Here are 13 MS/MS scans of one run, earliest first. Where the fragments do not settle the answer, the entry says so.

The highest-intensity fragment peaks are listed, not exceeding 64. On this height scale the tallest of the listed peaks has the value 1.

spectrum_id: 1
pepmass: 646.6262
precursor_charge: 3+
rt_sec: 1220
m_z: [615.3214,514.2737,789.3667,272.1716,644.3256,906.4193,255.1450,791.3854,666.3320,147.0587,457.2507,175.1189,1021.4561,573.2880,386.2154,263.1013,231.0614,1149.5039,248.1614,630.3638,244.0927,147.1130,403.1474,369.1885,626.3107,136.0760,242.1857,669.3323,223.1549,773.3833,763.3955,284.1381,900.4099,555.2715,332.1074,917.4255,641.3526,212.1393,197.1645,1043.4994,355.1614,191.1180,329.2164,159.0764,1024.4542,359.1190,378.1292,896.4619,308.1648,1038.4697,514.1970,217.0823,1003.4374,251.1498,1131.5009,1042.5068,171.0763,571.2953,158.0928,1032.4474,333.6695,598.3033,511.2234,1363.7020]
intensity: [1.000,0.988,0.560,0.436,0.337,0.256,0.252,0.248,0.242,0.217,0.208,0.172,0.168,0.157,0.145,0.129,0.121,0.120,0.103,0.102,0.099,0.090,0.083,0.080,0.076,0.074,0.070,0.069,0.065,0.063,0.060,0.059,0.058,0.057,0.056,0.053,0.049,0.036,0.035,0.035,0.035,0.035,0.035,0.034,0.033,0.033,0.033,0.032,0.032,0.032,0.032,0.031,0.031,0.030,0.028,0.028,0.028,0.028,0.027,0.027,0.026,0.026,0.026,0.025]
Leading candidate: no peptide assigned

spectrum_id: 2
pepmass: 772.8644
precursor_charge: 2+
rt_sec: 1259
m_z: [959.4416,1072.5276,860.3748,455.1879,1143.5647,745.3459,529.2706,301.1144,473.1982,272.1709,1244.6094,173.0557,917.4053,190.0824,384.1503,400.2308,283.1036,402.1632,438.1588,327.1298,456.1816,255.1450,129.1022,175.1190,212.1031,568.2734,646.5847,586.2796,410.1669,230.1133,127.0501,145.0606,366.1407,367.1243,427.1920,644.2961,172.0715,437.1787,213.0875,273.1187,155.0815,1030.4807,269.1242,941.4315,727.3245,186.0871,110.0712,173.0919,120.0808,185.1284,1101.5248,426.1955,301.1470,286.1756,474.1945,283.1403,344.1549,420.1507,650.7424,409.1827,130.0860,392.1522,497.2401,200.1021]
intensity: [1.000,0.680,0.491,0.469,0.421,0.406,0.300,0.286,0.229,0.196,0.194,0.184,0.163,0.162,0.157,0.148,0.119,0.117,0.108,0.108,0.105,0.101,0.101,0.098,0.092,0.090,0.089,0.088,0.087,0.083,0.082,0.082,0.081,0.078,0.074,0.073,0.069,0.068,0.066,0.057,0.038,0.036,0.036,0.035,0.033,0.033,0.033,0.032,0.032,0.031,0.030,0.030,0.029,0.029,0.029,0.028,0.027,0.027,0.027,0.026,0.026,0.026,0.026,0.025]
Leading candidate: no peptide assigned

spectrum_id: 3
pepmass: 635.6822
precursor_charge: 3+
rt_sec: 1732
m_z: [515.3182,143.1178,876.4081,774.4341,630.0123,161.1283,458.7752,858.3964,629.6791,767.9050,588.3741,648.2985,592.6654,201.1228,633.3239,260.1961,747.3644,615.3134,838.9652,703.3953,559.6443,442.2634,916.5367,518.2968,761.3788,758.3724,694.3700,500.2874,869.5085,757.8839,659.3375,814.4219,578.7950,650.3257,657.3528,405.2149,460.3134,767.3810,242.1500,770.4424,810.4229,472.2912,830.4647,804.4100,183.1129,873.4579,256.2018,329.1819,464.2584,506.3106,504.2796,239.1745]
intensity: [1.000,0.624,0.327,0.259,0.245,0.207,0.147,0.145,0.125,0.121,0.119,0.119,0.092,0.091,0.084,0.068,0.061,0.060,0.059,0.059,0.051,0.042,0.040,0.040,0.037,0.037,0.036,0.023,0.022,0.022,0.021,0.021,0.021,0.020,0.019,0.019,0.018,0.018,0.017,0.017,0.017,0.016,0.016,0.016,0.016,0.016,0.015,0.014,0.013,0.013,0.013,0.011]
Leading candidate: no peptide assigned

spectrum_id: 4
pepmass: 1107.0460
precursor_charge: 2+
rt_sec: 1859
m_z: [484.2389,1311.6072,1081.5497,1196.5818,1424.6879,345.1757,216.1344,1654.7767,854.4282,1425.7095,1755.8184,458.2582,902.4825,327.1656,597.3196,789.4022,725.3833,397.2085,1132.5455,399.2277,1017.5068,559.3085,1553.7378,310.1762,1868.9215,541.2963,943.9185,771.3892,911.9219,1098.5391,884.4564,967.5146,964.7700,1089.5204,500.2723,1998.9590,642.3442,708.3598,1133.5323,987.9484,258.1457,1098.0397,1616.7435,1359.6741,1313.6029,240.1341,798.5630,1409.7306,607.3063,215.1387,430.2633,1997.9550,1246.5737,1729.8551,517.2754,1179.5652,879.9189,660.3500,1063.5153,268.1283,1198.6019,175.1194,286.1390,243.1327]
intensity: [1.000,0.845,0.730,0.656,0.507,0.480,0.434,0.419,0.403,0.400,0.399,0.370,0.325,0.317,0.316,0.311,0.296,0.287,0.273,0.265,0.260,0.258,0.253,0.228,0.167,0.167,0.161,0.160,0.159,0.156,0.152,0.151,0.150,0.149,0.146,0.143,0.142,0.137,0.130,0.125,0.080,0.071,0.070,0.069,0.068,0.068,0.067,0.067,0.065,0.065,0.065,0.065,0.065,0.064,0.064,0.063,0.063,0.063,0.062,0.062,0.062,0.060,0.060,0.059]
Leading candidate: not identified

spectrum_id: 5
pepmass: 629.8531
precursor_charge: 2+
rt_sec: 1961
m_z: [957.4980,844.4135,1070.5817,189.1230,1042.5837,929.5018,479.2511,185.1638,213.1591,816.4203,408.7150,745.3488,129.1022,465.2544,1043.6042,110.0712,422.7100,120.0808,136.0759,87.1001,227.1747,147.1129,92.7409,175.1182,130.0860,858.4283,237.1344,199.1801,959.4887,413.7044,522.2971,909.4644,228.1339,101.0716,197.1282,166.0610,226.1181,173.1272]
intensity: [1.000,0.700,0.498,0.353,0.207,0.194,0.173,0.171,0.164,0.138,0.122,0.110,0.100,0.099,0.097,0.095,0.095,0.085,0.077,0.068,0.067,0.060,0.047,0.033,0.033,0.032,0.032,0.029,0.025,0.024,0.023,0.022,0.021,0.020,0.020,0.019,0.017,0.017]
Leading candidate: unassigned

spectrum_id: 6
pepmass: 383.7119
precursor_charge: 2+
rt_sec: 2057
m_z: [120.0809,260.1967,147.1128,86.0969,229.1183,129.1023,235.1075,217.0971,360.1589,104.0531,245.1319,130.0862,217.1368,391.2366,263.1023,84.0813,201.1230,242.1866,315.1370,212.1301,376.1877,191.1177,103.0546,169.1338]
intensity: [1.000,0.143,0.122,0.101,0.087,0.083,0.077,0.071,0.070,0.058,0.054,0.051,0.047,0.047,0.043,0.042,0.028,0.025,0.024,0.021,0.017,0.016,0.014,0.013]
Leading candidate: none found

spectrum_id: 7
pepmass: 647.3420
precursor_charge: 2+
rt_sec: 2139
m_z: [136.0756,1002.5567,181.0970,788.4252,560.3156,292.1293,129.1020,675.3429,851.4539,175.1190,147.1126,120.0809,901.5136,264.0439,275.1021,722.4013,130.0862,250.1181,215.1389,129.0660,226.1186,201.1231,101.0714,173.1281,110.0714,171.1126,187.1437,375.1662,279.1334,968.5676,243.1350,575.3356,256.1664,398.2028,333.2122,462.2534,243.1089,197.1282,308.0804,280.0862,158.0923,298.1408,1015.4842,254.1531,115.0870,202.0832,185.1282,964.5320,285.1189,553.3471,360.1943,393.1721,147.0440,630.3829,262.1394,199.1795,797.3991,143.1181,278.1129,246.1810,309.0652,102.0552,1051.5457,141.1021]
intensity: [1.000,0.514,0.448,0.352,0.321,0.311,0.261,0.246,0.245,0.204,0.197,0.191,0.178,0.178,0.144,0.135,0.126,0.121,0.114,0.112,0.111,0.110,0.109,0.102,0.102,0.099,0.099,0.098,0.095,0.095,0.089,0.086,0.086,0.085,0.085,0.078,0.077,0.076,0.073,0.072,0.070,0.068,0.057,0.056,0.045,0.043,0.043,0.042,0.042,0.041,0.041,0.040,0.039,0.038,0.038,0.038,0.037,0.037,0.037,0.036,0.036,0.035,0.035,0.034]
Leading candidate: YQTLLDSIQGR
ID confidence: 0.98
Annotated peaks: 136.0756 -> immonium Y | 1002.5567 -> y9 | 788.4252 -> y7 | 560.3156 -> y5 | 292.1293 -> b2 | 675.3429 -> y6 | 175.1190 -> y1 | 901.5136 -> y8 | 275.1021 -> b2-NH3 | 215.1389 -> int(TL) | 201.1231 -> int(SI) | 101.0714 -> immonium Q | 173.1281 -> int(SI-CO) | 187.1437 -> int(TL-CO) | 375.1662 -> b3-H2O | 197.1282 -> int(TL-H2O) | 158.0923 -> y1-NH3

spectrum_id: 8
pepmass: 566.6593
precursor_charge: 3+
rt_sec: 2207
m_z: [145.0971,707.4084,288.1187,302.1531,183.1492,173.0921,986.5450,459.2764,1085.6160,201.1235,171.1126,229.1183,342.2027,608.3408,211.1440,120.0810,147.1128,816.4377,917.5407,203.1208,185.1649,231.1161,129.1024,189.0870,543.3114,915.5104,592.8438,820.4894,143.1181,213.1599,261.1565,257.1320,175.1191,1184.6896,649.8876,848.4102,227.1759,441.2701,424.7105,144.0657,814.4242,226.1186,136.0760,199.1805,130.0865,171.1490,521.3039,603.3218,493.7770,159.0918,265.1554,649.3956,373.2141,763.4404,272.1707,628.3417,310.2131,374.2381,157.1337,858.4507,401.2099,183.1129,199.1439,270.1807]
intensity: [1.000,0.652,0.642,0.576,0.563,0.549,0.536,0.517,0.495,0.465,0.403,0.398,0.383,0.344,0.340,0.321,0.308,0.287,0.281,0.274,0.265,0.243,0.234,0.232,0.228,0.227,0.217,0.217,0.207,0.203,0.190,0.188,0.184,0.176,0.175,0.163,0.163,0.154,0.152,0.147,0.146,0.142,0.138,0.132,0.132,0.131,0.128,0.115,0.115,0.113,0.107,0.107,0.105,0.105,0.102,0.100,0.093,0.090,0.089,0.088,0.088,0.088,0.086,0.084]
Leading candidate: unassigned

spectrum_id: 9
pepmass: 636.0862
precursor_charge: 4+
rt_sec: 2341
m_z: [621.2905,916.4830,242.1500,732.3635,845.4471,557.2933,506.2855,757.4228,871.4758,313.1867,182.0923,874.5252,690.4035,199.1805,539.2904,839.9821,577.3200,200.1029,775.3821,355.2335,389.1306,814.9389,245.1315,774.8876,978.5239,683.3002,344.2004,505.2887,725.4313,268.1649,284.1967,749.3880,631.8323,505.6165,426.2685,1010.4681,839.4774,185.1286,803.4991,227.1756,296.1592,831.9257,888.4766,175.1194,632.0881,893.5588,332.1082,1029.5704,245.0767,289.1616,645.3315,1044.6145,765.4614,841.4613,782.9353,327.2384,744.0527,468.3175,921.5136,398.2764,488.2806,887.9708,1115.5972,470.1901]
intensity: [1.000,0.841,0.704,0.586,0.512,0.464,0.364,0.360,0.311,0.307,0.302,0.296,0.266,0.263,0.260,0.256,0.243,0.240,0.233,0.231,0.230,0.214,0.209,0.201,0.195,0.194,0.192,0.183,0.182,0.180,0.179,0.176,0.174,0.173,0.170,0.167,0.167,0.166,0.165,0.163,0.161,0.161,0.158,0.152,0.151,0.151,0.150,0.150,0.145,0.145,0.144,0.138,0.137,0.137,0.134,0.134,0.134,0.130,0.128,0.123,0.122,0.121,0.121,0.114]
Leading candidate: no reliable match

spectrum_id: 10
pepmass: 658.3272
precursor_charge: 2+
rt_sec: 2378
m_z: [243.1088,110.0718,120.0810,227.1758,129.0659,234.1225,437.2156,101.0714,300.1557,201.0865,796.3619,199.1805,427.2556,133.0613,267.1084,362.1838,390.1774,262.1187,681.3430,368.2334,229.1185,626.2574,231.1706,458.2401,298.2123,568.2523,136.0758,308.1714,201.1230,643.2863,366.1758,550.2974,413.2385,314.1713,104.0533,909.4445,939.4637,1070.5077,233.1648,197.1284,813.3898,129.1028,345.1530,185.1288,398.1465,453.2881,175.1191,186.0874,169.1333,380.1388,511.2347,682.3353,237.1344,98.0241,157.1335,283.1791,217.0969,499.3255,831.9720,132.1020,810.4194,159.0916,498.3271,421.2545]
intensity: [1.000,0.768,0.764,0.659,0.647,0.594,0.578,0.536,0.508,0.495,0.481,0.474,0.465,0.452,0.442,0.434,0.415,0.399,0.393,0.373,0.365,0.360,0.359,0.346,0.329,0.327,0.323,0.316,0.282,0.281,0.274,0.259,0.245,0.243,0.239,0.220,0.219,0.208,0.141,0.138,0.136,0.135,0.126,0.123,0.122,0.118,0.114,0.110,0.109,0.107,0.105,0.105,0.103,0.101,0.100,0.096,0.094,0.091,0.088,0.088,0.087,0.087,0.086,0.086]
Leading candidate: unknown

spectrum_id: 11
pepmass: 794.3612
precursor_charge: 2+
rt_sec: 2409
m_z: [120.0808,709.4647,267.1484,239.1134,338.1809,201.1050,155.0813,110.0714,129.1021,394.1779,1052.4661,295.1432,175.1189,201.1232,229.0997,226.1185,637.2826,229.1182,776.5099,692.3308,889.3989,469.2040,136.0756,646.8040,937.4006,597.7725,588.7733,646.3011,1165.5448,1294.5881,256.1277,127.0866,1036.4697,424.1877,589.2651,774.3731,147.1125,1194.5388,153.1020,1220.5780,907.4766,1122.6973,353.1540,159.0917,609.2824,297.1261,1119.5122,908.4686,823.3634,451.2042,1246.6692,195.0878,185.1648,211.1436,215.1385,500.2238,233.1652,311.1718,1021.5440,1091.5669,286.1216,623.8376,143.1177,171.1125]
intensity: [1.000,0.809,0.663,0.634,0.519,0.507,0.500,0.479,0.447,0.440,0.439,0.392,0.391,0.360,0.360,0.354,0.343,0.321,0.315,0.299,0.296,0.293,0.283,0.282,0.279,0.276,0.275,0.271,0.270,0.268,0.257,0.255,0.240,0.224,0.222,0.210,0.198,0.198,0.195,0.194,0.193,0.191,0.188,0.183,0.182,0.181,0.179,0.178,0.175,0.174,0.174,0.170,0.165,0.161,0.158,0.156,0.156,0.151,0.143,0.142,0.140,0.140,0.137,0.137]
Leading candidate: not identified

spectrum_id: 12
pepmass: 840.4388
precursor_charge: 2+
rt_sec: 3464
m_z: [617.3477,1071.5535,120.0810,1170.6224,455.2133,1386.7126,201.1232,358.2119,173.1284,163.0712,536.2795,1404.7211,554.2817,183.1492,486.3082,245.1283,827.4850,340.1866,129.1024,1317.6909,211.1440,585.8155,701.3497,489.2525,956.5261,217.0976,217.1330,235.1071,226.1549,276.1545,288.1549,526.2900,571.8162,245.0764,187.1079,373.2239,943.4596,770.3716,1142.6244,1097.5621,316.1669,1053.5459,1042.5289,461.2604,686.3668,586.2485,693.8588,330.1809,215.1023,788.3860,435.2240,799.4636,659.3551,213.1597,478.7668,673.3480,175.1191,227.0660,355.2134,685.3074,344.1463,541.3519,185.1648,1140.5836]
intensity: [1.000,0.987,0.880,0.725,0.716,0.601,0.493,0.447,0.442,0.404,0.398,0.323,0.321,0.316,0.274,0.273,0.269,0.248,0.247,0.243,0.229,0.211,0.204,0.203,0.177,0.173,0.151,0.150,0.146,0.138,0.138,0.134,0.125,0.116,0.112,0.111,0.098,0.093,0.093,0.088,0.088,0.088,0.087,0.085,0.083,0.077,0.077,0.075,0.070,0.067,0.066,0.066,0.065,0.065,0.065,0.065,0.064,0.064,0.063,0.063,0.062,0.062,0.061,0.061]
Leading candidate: no peptide assigned

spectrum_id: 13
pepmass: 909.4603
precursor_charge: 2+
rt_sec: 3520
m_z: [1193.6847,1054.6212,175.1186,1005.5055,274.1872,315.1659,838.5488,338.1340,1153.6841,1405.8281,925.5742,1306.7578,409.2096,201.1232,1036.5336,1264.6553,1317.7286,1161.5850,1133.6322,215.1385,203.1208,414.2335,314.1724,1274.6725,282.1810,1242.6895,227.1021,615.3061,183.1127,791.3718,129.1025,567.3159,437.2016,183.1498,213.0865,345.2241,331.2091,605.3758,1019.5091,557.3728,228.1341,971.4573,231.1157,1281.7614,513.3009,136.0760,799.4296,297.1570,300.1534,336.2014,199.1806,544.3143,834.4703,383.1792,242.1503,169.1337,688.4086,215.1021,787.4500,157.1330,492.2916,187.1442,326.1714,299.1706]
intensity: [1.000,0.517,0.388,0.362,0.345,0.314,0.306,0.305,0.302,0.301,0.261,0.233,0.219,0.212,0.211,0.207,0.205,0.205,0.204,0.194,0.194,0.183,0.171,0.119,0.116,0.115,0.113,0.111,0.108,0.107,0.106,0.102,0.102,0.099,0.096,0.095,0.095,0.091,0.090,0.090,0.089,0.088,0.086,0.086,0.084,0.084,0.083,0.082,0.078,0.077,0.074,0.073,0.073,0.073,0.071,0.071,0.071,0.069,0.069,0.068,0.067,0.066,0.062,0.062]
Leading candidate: none found

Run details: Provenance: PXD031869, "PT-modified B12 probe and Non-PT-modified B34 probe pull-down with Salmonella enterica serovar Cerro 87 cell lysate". Sample from Salmonella enterica subsp. enterica serovar Cerro. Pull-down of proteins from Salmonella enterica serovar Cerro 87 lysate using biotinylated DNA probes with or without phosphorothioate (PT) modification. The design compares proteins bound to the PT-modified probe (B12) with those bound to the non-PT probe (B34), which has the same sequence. Streptavidin bead pull-down with biotinylated DNA probes, SDS-PAGE, in-gel trypsin digestion, Strata X desalting, nano-LC C18 (44 min gradient), Q Exactive HCD MS/MS, Mascot search. Sample conditions: strain: Cerro 87; material: cell lysate pull-down; medium: LB; treatment: PT-modified DNA probe B12 pull-down. Protein cleavage by trypsin. What were the spectra measured on? Q Exactive.